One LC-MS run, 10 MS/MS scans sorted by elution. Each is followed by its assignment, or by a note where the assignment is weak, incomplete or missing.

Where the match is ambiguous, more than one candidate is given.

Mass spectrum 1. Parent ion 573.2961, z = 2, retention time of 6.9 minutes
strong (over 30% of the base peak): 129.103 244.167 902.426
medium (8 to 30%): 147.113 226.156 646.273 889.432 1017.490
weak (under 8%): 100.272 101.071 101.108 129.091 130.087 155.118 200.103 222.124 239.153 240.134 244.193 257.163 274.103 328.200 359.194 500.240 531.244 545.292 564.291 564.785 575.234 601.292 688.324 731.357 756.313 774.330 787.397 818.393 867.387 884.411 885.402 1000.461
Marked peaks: 101.071 Q immonium | 101.108 a1+ | 129.103 y1-H2O+ | 130.087 y1-NH3+ | 147.113 y1+ | 200.103 internal QA | 226.156 y2-H2O+ | 239.153 b2-H2O+ | 240.134 b2-NH3+ | 244.167 y2+ | 257.163 b2+ | 274.103 internal SGE | 328.200 b3+ | 359.194 y3+ | 500.240 b10++ | 545.292 y5+ | 564.291 parent-H2O++ | 564.785 parent-NH3++ | 601.292 b6+ | 688.324 b7+ | 731.357 y7+ | 787.397 b8+ | 818.393 y8+ | 884.411 b9-H2O+ | 885.402 b9-NH3+ | 889.432 y9+ | 902.426 b9+ | 1000.461 y10-NH3+ | 1017.490 y10+
Top candidate: KQASGESVDPK (near certain)
Share of listed intensity explained: 90% | Cleavages seen: 9 of 10 | Source protein: Probable membrane transporter protein (C3Y92_03315, A0A4P6HGU7) | Location: 224-234

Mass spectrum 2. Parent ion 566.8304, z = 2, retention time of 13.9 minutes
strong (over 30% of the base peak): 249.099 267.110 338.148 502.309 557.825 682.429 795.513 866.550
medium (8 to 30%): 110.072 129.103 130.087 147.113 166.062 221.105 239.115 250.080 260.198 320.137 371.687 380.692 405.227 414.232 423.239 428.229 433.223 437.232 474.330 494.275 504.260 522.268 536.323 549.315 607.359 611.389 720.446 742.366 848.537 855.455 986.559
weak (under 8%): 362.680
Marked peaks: 110.072 H immonium | 129.103 y1-H2O+ | 130.087 y1-NH3+ | 147.113 y1+ | 239.115 a2+ | 249.099 b2-H2O+ | 260.198 y2+ | 267.110 b2+ | 320.137 b3-H2O+ | 338.148 b3+ | 371.687 b7-H2O++ | 380.692 b7++ | 423.239 internal LAHT | 428.229 b8-H2O++ | 433.223 b4-H2O+ | 437.232 b8++ | 474.330 y4+ | 494.275 a5+ | 502.309 y9++ | 504.260 b5-H2O+ | 522.268 b5+ | 557.825 parent-H2O++ | 611.389 y5+ | 682.429 y6+ | 742.366 b7-H2O+ | 795.513 y7+ | 848.537 y8-H2O+ | 855.455 b8-H2O+ | 866.550 y8+
Top candidate: EHALAHTLLK (near certain)
Share of listed intensity explained: 85% | Cleavages seen: 9 of 9 | Source protein: Phosphoribosylamine--glycine ligase (purD, A0A4V0YQQ2) | Location: 12-21

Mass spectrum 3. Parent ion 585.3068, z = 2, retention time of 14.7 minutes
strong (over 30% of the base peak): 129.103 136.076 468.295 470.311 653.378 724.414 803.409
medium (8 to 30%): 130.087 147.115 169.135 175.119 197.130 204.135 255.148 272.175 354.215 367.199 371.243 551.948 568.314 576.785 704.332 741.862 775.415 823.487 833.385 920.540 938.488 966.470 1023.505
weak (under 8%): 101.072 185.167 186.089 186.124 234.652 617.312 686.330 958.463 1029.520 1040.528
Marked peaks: 129.103 y1-H2O+ | 130.087 y1-NH3+ | 136.076 Y immonium | 147.115 y1+ | 186.124 y2-H2O+ | 204.135 y2+ | 367.199 y3+ | 576.785 parent-NH3++ | 617.312 b5+ | 686.330 b6-H2O+ | 704.332 b6+ | 775.415 a7+ | 803.409 b7+ | 966.470 b8+ | 1023.505 b9+
Top candidate: RAEPYSVYGK (near certain)
Share of listed intensity explained: 36% | Cleavages seen: 5 of 9 | Source protein: NADH-quinone oxidoreductase subunit D (nuoD, A0A4P6HLG8) | Location: 251-260

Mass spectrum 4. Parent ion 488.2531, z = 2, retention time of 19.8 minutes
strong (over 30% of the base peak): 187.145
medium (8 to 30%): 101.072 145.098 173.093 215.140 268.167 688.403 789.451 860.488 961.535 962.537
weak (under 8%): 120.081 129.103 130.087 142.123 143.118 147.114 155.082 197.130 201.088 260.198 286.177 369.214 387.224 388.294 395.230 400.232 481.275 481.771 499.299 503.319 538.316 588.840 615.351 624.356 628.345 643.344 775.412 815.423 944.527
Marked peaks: 120.081 F immonium | 173.093 a2+ | 201.088 b2+ | 400.232 y4+ | 499.299 y5+ | 628.345 y6+ | 775.412 y7+
Top candidate: AEFEVAGPR (very likely)
Share of listed intensity explained: 11% | Cleavages seen: 4 of 8 | Source protein: Diphosphate--fructose-6-phosphate 1-phosphotransferase (C3Y92_15425, A0A4P6HPC6) | Location: 56-64
Probable second peptide in the scan: TLATLTATGQDKIK, 3+, precursor 487.62. Ions: 147.114 y1+ | 215.140 b2+ | 260.198 y2+ | 286.177 b3+ | 387.224 b4+ | 388.294 y3+ | 503.319 y4+ | 688.403 y6+ | 789.451 y7+ | 860.488 y8+ | 961.535 y9+

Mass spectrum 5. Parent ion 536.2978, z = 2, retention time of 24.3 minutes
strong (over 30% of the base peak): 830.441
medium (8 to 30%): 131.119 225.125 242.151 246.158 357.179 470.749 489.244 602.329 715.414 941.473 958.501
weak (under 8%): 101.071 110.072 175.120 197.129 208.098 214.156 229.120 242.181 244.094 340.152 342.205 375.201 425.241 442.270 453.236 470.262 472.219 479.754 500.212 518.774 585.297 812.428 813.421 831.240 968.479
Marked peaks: 101.071 Q immonium | 175.120 y1+ | 214.156 a2+ | 225.125 b2-NH3+ | 229.120 internal DL | 242.151 b2+ | 244.094 internal QD | 246.158 y2+ | 340.152 b3-NH3+ | 342.205 internal DLL | 357.179 b3+ | 375.201 y3+ | 442.270 a4+ | 453.236 b4-NH3+ | 470.262 b4+ | 470.749 y8-H2O++ | 472.219 y4-NH3+ | 479.754 y8++ | 489.244 y4+ | 585.297 y5-NH3+ | 602.329 y5+ | 715.414 y6+ | 812.428 y7-H2O+ | 813.421 y7-NH3+ | 830.441 y7+ | 941.473 y8-NH3+ | 958.501 y8+
Top candidate: LQDLLNEAR (near certain)
Share of listed intensity explained: 89% | Cleavages seen: 8 of 8 | Source protein: YfdX protein (C3Y92_06060, A0A4P6HNT1) | Location: 235-243

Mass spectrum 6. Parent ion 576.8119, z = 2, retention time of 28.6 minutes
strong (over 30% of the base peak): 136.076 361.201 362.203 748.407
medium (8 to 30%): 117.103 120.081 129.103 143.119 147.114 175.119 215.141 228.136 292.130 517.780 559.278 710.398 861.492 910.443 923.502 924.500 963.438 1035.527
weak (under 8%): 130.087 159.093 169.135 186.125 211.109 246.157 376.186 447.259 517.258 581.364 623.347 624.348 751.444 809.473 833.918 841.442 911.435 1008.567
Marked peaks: 129.103 y1-H2O+ | 130.087 y1-NH3+ | 136.076 Y immonium | 147.114 y1+ | 186.125 y2-H2O+ | 292.130 b3+ | 447.259 y5+ | 748.407 y8+ | 861.492 y9+
Top candidate: AGYIGMIGSVGK (very likely)
Share of listed intensity explained: 29% | Cleavages seen: 4 of 11 | Source protein: XshC-Cox1-family protein (C3Y92_17420, A0A4P6HQ69) | Location: 277-288

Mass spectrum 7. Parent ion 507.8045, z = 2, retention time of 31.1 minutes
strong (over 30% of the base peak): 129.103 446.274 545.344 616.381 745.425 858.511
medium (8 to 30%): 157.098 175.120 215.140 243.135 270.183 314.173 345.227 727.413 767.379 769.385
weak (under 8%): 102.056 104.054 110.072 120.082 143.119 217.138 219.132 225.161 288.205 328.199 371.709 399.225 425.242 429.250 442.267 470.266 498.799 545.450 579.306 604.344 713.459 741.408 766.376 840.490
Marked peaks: 102.056 E immonium | 129.103 a2+ | 157.098 b2+ | 175.120 y1+ | 215.140 internal LE-CO | 243.135 internal LE | 270.183 b3+ | 288.205 y2+ | 314.173 internal LEA | 328.199 y3-NH3+ | 345.227 y3+ | 399.225 b4+ | 429.250 y4-NH3+ | 442.267 a5+ | 446.274 y4+ | 470.266 b5+ | 498.799 parent-H2O++ | 545.344 y5+ | 616.381 y6+ | 727.413 y7-H2O+ | 745.425 y7+ | 840.490 b9+ | 858.511 y8+
Top candidate: GVLEAVTGLR (near certain)
Share of listed intensity explained: 88% | Cleavages seen: 8 of 9 | Source protein: LemA family protein (C3Y92_09785, A0A4P6HQI8) | Location: 66-75

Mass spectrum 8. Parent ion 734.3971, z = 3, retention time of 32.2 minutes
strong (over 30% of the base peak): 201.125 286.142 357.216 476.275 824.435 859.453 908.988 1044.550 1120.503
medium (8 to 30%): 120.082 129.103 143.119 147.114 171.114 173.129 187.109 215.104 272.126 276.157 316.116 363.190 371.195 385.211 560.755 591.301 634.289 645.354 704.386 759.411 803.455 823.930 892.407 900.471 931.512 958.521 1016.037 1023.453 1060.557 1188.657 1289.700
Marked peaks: 129.103 y1-H2O+ | 143.119 a2+ | 147.114 y1+ | 171.114 b2+ | 173.129 internal LS-CO | 187.109 internal DV-CO | 201.125 internal LS | 215.104 internal DV | 272.126 internal GDV | 276.157 y2+ | 286.142 b3+ | 316.116 internal AED | 357.216 a4+ | 363.190 y3+ | 371.195 internal GDVV | 385.211 b4+ | 476.275 y4+ | 591.301 y5+ | 645.354 y11++ | 704.386 y6+ | 759.411 y13++ | 803.455 y7+ | 823.930 y14++ | 824.435 y14++ iso1 | 859.453 y15++ | 900.471 y16-NH3++ | 908.988 y16++ | 931.512 y8+ | 958.521 y17++ | 1016.037 y18++ | 1044.550 y19++ | 1060.557 y9+ | 1188.657 y10+ | 1289.700 y11+
Top candidate: IGDVVAEDLTKEQVIDLSEK (near certain)
Share of listed intensity explained: 89% | Cleavages seen: 18 of 19 | Source protein: Sulfite reductase, assimilatory-type (C3Y92_10065, A0A4V0YQU8) | Location: 168-187

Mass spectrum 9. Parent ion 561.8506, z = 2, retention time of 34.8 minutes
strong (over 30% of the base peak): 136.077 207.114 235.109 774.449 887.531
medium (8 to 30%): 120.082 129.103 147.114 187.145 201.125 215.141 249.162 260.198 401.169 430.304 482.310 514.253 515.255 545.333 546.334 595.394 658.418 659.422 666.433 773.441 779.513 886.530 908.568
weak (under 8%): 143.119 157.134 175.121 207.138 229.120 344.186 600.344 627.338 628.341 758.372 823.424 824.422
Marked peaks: 175.121 y1+ | 187.145 a2+ | 215.141 b2+ | 344.186 b3+ | 482.310 y4+ | 595.394 y5+ | 666.433 y6+ | 779.513 y7+ | 908.568 y8+
Top candidate: TIELALPPLR (near certain)
Share of listed intensity explained: 16% | Cleavages seen: 6 of 9 | Source protein: Fis family transcriptional regulator (C3Y92_09520, A0A4P6HQF0) | Location: 301-310
Probable second peptide in the scan: AYLDIDGIIK, 2+, precursor 560.82. Ions: 147.114 y1+ | 235.109 b2+ | 260.198 y2+ | 430.304 y4+ | 545.333 y5+ | 658.418 y6+ | 773.441 y7+ | 886.530 y8+

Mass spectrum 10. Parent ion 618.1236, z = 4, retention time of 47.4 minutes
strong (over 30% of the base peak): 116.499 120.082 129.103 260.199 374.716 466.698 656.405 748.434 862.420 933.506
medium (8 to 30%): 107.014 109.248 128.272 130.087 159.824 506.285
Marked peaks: 120.082 F immonium | 129.103 y1-H2O+ | 130.087 y1-NH3+ | 260.199 y2+ | 374.716 y6++ | 656.405 b6+ | 748.434 y6+ | 933.506 y8+
Top candidate: IFKLPGLAQLDKLVGQPYLDLK (toss-up)

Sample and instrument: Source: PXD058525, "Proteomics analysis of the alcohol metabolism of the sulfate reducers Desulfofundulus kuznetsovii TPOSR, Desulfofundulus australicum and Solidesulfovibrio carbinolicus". Protease used: trypsin. Mass spectrometer: Orbitrap Exploris 480. Fragmentation method: HCD.